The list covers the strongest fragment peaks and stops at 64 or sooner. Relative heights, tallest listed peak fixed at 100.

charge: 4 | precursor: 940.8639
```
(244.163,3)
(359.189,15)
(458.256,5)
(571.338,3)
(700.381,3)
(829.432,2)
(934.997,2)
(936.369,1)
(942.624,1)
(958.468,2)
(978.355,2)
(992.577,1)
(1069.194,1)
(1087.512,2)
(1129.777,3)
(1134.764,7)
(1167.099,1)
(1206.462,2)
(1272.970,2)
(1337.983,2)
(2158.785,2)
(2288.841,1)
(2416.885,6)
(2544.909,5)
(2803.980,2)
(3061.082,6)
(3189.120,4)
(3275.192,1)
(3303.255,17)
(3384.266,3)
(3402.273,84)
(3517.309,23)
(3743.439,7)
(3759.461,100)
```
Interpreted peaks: y2 = 244.16 | y3 = 359.19 | y4 = 458.26 | y5 = 571.34 | y6 = 700.38 | y7 = 829.43 | b25+++ = 935.00 | precursor-H2O++++ = 936.37 | y8 = 958.47 | y9 = 1087.51 | b30+++ = 1134.76 | b23++ = 1272.97 | b23 = 2544.91 | b27 = 3061.08 | a29 = 3275.19 | b29 = 3303.26 | b30-H2O = 3384.27 | b30 = 3402.27 | b31 = 3517.31
Suggested sequence: SEEDSGEQGHKPSDDGDEEEEEEEEEEELVDPK
Confidence: probable
Mods: none
Molecular formula: C149H222N38O76
Calculated mass: 3759.4675 Da
Matched intensity: 58%
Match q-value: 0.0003
Residues whose order the peaks leave open: S1-E23, P32-K33

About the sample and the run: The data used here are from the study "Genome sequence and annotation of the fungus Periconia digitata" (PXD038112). The sample was prepared from Periconia digitata. Sample conditions: strain: Y3 (CNCM I-4278); material: mycelium. Digestion of the proteins employed trypsin. The measurements were made on timsTOF Pro.